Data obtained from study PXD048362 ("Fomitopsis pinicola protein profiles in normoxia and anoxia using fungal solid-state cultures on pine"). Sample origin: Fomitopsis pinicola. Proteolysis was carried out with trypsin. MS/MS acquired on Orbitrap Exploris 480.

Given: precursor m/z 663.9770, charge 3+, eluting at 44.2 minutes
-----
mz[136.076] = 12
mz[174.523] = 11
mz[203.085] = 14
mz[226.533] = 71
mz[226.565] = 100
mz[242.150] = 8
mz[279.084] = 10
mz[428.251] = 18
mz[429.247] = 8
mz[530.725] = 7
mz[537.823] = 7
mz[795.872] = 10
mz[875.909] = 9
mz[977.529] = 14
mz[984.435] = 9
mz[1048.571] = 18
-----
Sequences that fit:
1. IQSAPTGTYSGFMDC[Carbamidomethyl]ARK | 60%
2. something unlisted | 40%
Observed mass: 1988.909 Da
Matched peaks: Y immonium (136.076), y8 (984.435), b2 (242.150)